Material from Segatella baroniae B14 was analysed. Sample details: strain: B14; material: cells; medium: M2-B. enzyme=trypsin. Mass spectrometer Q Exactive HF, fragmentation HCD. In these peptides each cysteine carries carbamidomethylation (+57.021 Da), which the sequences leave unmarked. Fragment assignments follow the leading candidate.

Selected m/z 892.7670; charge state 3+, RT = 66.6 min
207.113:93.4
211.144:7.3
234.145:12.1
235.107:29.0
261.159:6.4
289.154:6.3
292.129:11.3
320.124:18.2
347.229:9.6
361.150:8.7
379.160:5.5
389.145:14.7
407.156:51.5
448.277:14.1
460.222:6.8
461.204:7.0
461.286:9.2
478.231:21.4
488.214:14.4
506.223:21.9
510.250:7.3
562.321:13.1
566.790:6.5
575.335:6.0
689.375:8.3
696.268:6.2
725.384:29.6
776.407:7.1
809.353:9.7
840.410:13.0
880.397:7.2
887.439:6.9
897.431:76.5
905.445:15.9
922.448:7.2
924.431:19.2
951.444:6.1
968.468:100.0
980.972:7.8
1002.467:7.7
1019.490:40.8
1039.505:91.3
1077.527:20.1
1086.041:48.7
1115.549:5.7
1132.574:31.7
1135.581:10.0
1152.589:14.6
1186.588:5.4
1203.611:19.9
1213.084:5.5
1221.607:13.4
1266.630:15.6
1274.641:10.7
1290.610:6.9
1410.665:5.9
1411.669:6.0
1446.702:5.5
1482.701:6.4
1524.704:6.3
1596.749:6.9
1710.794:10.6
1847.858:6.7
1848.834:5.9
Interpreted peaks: y2 +SK = 234.145 | y3 +L = 347.229 | y4 +T = 448.277 | y5 +N = 562.321 | y6 +Y = 725.384 | y7 +D = 840.410 | y8 +G = 897.431 | y9 +A = 968.468 | y10 +A = 1039.505 | y11 +L = 1152.589 | y12 +N = 1266.630 | y14 +SE = 1482.701 | y15 +N = 1596.749 | y16 +N = 1710.794 | y17 +H = 1847.858 | y17²⁺ = 924.431 | y18²⁺ +I = 980.972 | y20²⁺ +PI = 1086.041 | y21²⁺ +V = 1135.581 | y23²⁺ +GD = 1221.607 | b2 +SF = 235.107 | b3 +G = 292.129 | b4 +D = 407.156 | b5 +V = 506.223 | b13 = 1410.665 | b14 +N = 1524.704 | y8-NH3 = 880.397 | y9-NH3 = 951.444 | y20-NH3²⁺ = 1077.527 | b4-H2O = 389.145 | b5-H2O = 488.214 | b23-H2O²⁺ = 1213.084 | a2 = 207.113 | a4 = 379.160 | a5 = 478.231 | internal-PI = 211.144 | internal-FGD = 320.124 | internal-PIIH = 461.286 | internal-PIIHNN = 689.375 | b13 iso1 = 1411.669
Top candidate: SFGDVPIIHNNSENLAAGDYNTLSK
Assignment confidence: confident
Calculated monoisotopic mass: 2675.2827 Da | Error: -1.3 ppm | Intensity explained: 78% | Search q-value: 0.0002 | From protein: Putative lipoprotein (PBR_0364, D8DY15) | Taxon: Segatella baroniae | Stretches of unproven order: S1-F2, P6-I7, S12-E13, S24-K25